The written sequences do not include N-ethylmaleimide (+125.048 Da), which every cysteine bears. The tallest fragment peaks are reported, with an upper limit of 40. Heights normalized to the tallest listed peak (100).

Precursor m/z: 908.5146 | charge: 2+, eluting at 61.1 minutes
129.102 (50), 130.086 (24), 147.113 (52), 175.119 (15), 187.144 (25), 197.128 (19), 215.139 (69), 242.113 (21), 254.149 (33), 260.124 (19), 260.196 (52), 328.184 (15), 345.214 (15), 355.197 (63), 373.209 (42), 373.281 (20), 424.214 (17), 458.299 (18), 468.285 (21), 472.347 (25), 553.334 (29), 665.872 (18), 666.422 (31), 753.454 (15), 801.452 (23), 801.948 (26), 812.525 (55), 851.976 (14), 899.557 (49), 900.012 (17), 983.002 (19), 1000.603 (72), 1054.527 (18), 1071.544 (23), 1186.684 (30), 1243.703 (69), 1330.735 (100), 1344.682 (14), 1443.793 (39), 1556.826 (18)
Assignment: LTGTLSGWTSPKDVILK
How sure: 0.99
Lower-ranked matches: n/a
Modifications: none
Formula: C83H138N20O25
Error: +0.2 ppm
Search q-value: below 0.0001
Protein's organism: Rattus norvegicus
Neutral mass: 1815.015 Da
Stretches of unproven order: G3-T4, P11-D13
Peaks accounted for:
- 147.11: y_1
- 260.20: y_2
- 373.28: y_3
- 472.35: y_4
- 812.53: y_7
- 899.56: y_8
- 1000.60: y_9
- 1186.68: y_10
- 1243.70: y_11
- 1330.74: y_12
- 665.87: y_12(2+)
- 801.45: y_15(2+)
- 851.98: y_16(2+)
- 215.14: b_2
- 373.21: b_4
- 1344.68: b_13
- 1556.83: b_15
- 129.10: y_1-18
- 130.09: y_1-17
- 197.13: b_2-18
- 254.15: b_3-18
- 355.20: b_4-18
- 468.29: b_5-18
- 187.14: a_2
- 345.21: a_4
- 242.11: internal-TGT-18
- 260.12: internal-TGT
- 328.18: internal-DVI
- 553.33: internal-PKDVI
- 666.42: internal-PKDVIL
- 801.95: y_15(2+)+i

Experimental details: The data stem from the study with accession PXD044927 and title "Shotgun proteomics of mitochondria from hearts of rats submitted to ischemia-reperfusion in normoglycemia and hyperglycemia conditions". Organism: Rattus norvegicus. Proteins were subjected to digestion with trypsin. Tandem mass spectra were obtained on Q Exactive HF.